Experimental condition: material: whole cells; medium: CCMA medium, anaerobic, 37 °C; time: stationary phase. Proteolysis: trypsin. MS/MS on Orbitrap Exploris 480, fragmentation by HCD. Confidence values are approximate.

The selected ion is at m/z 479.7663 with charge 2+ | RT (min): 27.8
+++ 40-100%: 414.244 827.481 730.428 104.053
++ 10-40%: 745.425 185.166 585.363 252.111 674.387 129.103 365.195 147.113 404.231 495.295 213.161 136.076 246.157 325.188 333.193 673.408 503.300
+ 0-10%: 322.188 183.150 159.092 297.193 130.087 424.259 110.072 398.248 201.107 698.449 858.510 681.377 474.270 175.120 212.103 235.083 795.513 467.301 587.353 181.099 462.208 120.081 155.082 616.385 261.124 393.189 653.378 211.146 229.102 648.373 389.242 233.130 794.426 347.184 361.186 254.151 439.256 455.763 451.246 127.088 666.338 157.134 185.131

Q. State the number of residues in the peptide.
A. 9 residues long.

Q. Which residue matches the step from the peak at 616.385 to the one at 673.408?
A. The step is 57.023; glycine (G) has residue mass 57.021 and matches it.

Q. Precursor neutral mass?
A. The expression (m/z − 1.00728) × 2 evaluates to 957.518 Da.

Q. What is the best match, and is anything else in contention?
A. MPGGIVAWK
ID confidence: 99%
Next best: n/a

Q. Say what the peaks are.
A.
imm(M): 104.053
PG-CO internal: 127.088
y(1)-H2O: 129.103
y(1)-NH3: 130.087
y(1): 147.113
PG internal: 155.082
imm(W): 159.092
IV-CO internal: 185.166
a(2): 201.107
PGG internal: 212.103
IV internal: 213.161
b(2): 229.102
PGGI internal: 325.188
y(2): 333.193
y(3): 404.231
y(8)^2+: 414.244
PGGIV internal: 424.259
PGGIVA internal: 495.295
y(4): 503.300
y(5): 616.385
y(6): 673.408
y(7): 730.428
y(8): 827.481

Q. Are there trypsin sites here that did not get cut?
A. Zero.

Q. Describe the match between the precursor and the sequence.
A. The theoretical m/z is 479.7626, which gives an error of +7.8 ppm.